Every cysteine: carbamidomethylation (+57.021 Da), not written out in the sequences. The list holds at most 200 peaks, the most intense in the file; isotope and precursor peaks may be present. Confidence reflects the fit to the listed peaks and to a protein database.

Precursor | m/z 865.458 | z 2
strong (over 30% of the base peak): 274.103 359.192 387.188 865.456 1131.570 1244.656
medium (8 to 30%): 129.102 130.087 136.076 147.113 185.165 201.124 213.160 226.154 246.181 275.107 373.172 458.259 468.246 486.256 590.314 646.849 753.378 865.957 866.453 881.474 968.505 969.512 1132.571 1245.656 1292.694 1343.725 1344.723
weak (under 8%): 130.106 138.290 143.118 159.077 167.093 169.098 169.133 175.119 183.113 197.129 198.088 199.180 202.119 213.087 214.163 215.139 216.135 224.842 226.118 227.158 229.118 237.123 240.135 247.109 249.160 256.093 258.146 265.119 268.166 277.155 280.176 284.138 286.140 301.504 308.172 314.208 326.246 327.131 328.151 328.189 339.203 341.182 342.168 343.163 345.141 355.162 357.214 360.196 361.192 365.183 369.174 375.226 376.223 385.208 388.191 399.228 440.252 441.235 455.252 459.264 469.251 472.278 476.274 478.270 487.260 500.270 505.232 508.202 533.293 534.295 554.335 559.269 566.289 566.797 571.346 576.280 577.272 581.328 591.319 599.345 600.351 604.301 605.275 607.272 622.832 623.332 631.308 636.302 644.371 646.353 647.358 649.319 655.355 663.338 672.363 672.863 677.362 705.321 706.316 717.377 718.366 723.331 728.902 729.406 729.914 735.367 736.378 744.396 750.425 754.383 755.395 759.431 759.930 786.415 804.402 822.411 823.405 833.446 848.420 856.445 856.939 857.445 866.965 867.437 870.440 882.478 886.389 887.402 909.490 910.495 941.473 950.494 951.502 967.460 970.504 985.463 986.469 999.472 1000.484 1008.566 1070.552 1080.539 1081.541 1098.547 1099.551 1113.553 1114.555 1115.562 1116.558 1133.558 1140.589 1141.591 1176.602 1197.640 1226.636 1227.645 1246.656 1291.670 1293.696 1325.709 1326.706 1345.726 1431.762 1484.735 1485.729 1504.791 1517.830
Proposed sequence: TGDIVLYSKYGGTEVK (0.99)
Molecular formula: C78H124N18O26
Share of listed intensity explained: 74%
Backbone bonds with an ion: 14 of 15
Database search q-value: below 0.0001
Protein match: Co-chaperonin GroES (groES, A0ABY6IA13)
Residues: 67-82
Organism: Streptomyces peucetius
Observed mass: 1728.901 Da
Fragment assignments: [(274.103, "b(3)"), (865.456, "prec++"), (387.188, "b(4)"), (1131.570, "y(10)"), (1244.656, "y(11)"), (359.192, "a(4)"), (968.505, "y(9)"), (129.102, "y(1)-H2O"), (486.256, "b(5)"), (865.957, "prec++ M+1"), (866.453, "prec++ M+2"), (1132.571, "y(10) M+1"), (1245.656, "y(11) M+1"), (753.378, "y(7)"), (147.113, "y(1)"), (246.181, "y(2)"), (590.314, "y(6)"), (1343.725, "y(12)"), (969.512, "y(9) M+1"), (213.160, "internal IV"), (881.474, "y(8)"), (1344.723, "y(12) M+1"), (458.259, "y(4)-H2O"), (468.246, "b(5)-H2O"), (201.124, "internal DI-CO"), (185.165, "internal IV-CO"), (130.087, "y(1)-NH3"), (136.076, "immonium Y"), (275.107, "b(3) M+1"), (599.345, "b(6)"), (1246.656, "y(11) M+2"), (672.363, "y(12)++"), (754.383, "y(7) M+1"), (441.235, "y(8)++"), (286.140, "internal GDI"), (369.174, "b(4)-H2O"), (360.196, "a(4) M+1"), (159.077, "b(2)"), (388.191, "b(4) M+1"), (882.478, "y(8) M+1"), (735.367, "y(7)-H2O"), (487.260, "b(5) M+1"), (672.863, "y(12)++ M+1"), (229.118, "internal DI"), (1113.553, "y(10)-H2O"), (216.135, "internal SK"), (856.939, "prec-NH3++"), (385.208, "internal GDIV"), (591.319, "y(6) M+1"), (1226.636, "y(11)-H2O"), (581.328, "b(6)-H2O"), (571.346, "a(6)"), (256.093, "b(3)-H2O"), (1114.555, "y(10)-H2O M+1"), (622.832, "y(11)++"), (357.214, "y(3)-H2O"), (1345.726, "y(12) M+2"), (950.494, "y(9)-H2O"), (566.289, "y(10)++"), (476.274, "y(4)"), (533.293, "y(5)"), (249.160, "internal LY-CO"), (728.902, "y(13)++"), (459.264, "y(4)-H2O M+1"), (1325.709, "y(12)-H2O"), (328.189, "internal DIV"), (729.406, "y(13)++ M+1"), (623.332, "y(11)++ M+1"), (744.396, "b(7)-H2O"), (1141.591, "b(10) M+1"), (1140.589, "b(10)"), (856.445, "prec-H2O++"), (375.226, "y(3)"), (786.415, "y(14)++"), (1326.706, "y(12)-H2O M+1"), (214.163, "internal IV M+1"), (1484.735, "b(14)"), (857.445, "prec-NH3++ M+1"), (1485.729, "b(14) M+1"), (534.295, "y(5) M+1"), (277.155, "internal LY"), (130.106, "y(1)-H2O M+1"), (469.251, "b(5)-H2O M+1"), (729.914, "y(13)++ M+2"), (1116.558, "y(10)-H2O M+3"), (376.223, "internal VLY"), (951.502, "y(9)-H2O M+1"), (1115.562, "y(10)-H2O M+2"), (326.246, "internal IVL"), (1227.645, "y(11)-H2O M+1"), (345.141, "internal GGTE"), (600.351, "b(6) M+1")]

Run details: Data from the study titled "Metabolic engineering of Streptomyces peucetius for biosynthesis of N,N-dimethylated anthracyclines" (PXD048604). Sample origin: Streptomyces peucetius subsp. caesius. Protease used: trypsin. Fragmentation was carried out by HCD, with Q Exactive HF as the instrument.